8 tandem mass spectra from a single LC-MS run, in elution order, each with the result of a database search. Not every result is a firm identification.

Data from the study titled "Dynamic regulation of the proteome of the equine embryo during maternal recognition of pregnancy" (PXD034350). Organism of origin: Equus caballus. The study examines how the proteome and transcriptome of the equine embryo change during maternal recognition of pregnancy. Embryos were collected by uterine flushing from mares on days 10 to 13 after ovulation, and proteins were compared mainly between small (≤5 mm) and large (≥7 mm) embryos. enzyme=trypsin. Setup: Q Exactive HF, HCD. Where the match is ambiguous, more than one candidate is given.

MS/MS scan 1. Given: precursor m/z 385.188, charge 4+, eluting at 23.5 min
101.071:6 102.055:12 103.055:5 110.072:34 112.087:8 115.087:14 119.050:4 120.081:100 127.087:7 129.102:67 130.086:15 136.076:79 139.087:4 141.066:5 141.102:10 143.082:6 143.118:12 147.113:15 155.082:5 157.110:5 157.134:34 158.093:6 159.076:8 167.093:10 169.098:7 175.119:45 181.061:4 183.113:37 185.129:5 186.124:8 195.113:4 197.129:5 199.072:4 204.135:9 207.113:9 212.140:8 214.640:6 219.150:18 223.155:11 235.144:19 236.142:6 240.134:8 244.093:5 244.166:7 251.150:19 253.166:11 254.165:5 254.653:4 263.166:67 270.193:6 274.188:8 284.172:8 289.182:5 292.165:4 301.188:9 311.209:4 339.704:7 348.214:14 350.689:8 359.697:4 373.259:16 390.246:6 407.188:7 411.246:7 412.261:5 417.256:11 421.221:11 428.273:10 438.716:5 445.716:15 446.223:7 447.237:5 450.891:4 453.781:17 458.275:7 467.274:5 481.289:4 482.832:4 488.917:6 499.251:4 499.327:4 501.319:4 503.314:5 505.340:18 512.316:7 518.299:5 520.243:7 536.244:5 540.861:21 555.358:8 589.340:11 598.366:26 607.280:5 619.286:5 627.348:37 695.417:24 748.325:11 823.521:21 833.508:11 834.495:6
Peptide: AINEAYKED[Carbamidomethyl]YHK
Chance of being right: 70%
Identified fragments:
147.113 → y1
284.172 → y2
447.237 → y3
619.286 → y4
748.325 → y5
438.716 → y6^2
520.243 → y7^2
185.129 → b2
499.251 → b5
129.102 → y1-H2O
130.086 → y1-NH3
157.134 → a2
102.055 → imm. E
110.072 → imm. H
136.076 → imm. Y

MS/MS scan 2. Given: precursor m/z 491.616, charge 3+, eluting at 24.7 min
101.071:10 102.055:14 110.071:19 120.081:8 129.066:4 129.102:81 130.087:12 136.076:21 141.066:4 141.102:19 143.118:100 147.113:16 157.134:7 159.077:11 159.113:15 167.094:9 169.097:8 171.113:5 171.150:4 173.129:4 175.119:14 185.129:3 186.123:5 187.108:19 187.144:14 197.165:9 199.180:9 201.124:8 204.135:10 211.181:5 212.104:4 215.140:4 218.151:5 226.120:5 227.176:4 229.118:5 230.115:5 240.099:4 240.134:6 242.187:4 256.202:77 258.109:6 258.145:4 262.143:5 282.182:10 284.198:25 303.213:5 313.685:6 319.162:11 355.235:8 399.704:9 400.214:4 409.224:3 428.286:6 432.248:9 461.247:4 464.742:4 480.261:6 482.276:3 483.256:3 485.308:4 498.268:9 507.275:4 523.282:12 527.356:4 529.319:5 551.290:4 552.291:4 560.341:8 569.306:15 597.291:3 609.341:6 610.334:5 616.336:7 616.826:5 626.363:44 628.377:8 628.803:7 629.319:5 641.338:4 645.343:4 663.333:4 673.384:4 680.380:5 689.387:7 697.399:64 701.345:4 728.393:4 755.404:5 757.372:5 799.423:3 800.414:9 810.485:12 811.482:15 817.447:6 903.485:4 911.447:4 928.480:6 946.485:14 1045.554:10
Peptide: KLSVVEQEKID[Carbamidomethyl]K
Chance of being right: 35%
Also possible: KLSVVEQEKIDK[Carbamidomethyl] [5%]
Too few site-determining ions to place the modification firmly.
Identified fragments (top candidate):
147.113 → y1
319.162 → y2
432.248 → y3
560.341 → y4
689.387 → y5
817.447 → y6
409.224 → y6^2
946.485 → y7
1045.554 → y8
523.282 → y8^2
616.336 → y10^2
242.187 → b2
428.286 → b4
527.356 → b5
129.102 → y1-H2O
130.087 → y1-NH3
799.423 → y6-H2O
800.414 → y6-NH3
400.214 → y6-H2O^2
928.480 → y7-H2O
464.742 → y7-H2O^2
101.071 → imm. Q
102.055 → imm. E

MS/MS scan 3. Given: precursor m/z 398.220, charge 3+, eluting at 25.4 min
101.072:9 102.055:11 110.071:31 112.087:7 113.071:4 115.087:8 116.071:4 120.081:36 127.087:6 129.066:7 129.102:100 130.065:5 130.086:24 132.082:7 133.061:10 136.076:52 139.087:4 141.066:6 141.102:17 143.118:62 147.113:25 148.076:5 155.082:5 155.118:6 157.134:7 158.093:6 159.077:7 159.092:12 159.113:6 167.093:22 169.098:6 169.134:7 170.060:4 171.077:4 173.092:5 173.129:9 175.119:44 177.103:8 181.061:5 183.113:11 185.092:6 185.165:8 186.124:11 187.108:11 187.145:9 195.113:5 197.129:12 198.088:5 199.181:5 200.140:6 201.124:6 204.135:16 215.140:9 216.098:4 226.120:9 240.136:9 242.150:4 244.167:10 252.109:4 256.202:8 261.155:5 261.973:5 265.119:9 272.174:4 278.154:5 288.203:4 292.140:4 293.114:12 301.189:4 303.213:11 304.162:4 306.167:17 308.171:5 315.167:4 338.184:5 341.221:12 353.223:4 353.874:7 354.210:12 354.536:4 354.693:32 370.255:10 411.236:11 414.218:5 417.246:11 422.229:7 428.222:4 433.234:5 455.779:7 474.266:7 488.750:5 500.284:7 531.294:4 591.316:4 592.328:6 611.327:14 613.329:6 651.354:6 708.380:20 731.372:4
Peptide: DQKLPH[Carbamidomethyl]LER
Chance of being right: 70%
Identified fragments:
175.119 → y1
304.162 → y2
417.246 → y3
611.327 → y4
306.167 → y4^2
708.380 → y5
354.693 → y5^2
411.236 → y6^2
158.093 → y1-NH3
216.098 → a2
101.072 → imm. Q
102.055 → imm. E
110.071 → imm. H
112.087 → imm. R-NH3

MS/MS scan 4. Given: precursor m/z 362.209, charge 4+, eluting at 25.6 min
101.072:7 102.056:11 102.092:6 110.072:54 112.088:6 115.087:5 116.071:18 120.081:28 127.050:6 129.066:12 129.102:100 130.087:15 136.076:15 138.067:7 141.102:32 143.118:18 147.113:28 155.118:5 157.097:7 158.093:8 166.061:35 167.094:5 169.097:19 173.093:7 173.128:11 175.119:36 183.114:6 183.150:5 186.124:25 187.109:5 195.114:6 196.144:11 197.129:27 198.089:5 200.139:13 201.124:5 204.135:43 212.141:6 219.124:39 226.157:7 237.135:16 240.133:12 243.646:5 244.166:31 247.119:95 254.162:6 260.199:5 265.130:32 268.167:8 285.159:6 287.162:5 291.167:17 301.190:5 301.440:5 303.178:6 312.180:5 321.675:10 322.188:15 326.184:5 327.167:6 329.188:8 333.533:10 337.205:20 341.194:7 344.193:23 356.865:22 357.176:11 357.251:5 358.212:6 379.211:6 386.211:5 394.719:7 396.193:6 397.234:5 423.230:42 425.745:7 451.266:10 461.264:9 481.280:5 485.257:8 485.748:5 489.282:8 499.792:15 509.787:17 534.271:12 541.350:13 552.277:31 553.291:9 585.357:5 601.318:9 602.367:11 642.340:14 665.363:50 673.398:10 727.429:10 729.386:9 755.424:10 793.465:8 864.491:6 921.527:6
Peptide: [Carbamidomethyl]-VKAEPAKIETFR
Chance of being right: 65%
Also possible: VKAEPAK[Carbamidomethyl]IETFR [5%]
Too few site-determining ions to place the modification firmly.
Identified fragments (top candidate):
175.119 → y1
322.188 → y2
423.230 → y3
552.277 → y4
665.363 → y5
793.465 → y6
397.234 → y6^2
864.491 → y7
481.280 → y8^2
157.097 → b1
158.093 → y1-NH3
534.271 → y4-H2O
268.167 → b2-NH3
129.102 → a1
102.056 → imm. E
112.088 → imm. R-NH3
120.081 → imm. F

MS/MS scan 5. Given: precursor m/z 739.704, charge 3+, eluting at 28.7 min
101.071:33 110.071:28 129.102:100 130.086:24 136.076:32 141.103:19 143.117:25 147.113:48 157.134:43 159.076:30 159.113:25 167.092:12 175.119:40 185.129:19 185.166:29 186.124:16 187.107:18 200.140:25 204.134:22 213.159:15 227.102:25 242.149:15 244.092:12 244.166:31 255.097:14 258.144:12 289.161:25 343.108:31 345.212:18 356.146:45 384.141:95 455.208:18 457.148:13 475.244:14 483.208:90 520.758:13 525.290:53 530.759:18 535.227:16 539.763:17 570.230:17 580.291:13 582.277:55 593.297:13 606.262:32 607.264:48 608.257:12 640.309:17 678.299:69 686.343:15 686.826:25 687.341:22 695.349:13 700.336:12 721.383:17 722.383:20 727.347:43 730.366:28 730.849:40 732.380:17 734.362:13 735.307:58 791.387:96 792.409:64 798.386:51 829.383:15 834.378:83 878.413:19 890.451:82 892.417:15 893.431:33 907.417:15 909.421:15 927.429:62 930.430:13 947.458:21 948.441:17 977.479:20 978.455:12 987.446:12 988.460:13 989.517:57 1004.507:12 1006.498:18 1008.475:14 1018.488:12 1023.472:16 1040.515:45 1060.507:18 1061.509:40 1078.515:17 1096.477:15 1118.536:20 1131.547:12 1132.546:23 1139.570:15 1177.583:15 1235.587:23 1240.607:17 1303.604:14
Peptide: ALQDAGH[Carbamidomethyl]QVTVLEASDHVGGR
Chance of being right: 30%
Also possible: [Carbamidomethyl]-ALQDAGHQVTVLEASDHVGGR [25%]; ALQD[Carbamidomethyl]AGHQVTVLEASDHVGGR [15%]
Too few site-determining ions to place the modification firmly.
Identified fragments (top candidate):
175.119 → y1
289.161 → y3
525.290 → y5
640.309 → y6
727.347 → y7
798.386 → y8
927.429 → y9
1040.515 → y10
520.758 → y10^2
1139.570 → y11
1240.607 → y12
185.129 → b2
878.413 → b8
977.479 → b9
1078.515 → b10
539.763 → b10^2
1177.583 → b11
909.421 → y9-H2O
455.208 → y9-H2O^2
1023.472 → y10-NH3
1008.475 → y19-NH3^2
1060.507 → b10-H2O
1061.509 → b10-NH3
530.759 → b10-H2O^2
580.291 → b11-H2O^2
157.134 → a2
244.092 → internal DAG
101.071 → imm. Q
110.071 → imm. H

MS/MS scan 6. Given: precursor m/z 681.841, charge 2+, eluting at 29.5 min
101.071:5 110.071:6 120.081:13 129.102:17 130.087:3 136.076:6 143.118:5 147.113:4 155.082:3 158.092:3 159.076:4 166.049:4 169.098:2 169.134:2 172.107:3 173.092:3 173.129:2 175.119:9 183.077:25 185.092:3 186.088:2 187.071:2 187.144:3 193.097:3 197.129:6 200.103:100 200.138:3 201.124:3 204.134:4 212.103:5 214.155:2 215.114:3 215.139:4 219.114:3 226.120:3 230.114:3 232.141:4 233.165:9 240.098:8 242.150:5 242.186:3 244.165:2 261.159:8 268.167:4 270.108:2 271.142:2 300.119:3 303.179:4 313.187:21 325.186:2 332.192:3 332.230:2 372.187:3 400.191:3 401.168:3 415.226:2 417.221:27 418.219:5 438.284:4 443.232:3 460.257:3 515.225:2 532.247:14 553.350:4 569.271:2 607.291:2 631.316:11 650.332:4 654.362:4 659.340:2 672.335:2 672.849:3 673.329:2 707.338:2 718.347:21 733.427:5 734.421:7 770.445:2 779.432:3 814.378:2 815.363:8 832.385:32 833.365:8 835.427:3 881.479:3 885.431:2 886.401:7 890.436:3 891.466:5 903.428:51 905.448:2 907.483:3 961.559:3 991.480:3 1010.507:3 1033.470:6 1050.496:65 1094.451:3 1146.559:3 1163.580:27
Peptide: no peptide assigned

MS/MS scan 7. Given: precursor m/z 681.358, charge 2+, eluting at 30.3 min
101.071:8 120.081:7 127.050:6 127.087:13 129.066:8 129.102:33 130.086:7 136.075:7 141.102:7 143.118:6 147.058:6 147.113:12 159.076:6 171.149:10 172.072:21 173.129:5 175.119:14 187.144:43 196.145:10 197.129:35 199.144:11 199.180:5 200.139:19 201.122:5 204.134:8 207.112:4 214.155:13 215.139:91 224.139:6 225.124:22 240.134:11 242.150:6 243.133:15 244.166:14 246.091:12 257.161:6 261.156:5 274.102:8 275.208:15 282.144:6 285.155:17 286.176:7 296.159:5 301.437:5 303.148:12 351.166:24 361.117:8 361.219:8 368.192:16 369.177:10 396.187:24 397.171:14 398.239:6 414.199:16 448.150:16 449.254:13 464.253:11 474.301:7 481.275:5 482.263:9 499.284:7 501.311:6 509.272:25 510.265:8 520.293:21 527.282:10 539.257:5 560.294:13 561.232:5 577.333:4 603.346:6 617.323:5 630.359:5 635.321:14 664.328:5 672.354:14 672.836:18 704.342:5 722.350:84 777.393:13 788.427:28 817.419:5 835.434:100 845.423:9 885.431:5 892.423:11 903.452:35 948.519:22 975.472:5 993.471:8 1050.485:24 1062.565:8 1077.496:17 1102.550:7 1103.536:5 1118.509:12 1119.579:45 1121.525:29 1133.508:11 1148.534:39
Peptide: EIGNIISDAMK[Carbamyl]K
Chance of being right: 65%
Identified fragments:
147.113 → y1
449.254 → y3
520.293 → y4
635.321 → y5
722.350 → y6
835.434 → y7
948.519 → y8
1062.565 → y9
1119.579 → y10
560.294 → y10^2
243.133 → b2
414.199 → b4
527.282 → b5
129.102 → y1-H2O
130.086 → y1-NH3
704.342 → y6-H2O
817.419 → y7-H2O
1102.550 → y10-NH3
225.124 → b2-H2O
282.144 → b3-H2O
396.187 → b4-H2O
397.171 → b4-NH3
509.272 → b5-H2O
215.139 → a2
499.284 → a5
672.354 → prec-H2O^2
172.072 → internal GN
173.129 → internal IS-CO
201.122 → internal IS
274.102 → internal SDA
285.155 → internal IGN
303.148 → internal MK[Carbamyl]
398.239 → internal IGNI

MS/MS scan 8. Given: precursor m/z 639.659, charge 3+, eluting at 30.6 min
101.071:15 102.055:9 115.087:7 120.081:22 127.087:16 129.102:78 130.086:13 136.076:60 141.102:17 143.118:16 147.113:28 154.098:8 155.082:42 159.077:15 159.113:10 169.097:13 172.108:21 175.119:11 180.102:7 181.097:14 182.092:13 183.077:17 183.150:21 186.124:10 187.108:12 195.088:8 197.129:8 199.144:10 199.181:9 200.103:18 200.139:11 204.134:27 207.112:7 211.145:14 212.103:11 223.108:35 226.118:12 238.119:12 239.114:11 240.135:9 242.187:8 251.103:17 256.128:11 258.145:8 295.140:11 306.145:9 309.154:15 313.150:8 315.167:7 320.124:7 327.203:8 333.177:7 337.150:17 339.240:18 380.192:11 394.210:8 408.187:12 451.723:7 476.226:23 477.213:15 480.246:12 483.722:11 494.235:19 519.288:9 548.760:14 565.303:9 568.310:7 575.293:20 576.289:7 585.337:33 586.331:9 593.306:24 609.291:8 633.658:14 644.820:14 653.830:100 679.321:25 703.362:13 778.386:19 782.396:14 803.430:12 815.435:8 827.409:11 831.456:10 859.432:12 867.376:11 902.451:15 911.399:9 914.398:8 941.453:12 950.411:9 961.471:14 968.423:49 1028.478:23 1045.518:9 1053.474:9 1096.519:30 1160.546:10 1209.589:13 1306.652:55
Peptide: QAGPASVPLKTEEEFE[Carbamidomethyl]K
Chance of being right: 75%
Identified fragments:
147.113 → y1
333.177 → y2
480.246 → y3
609.291 → y4
867.376 → y6
968.423 → y7
1096.519 → y8
548.760 → y8^2
1209.589 → y9
1306.652 → y10
653.830 → y10^2
703.362 → y11^2
782.396 → y13^2
859.432 → y15^2
200.103 → b2
129.102 → y1-H2O
130.086 → y1-NH3
315.167 → y2-H2O
950.411 → y7-H2O
644.820 → y10-H2O^2
182.092 → b2-H2O
183.077 → b2-NH3
239.114 → b3-H2O
337.150 → b4-NH3
408.187 → b5-NH3
494.235 → b6-H2O
593.306 → b7-H2O
803.430 → b9-H2O
101.071 → a1
172.108 → a2
633.658 → prec-H2O^3
226.118 → internal AGP
238.119 → internal PAS-H2O
240.135 → internal ASV-H2O
256.128 → internal PAS
258.145 → internal ASV
313.150 → internal GPAS
339.240 → internal PLK
102.055 → imm. E
120.081 → imm. F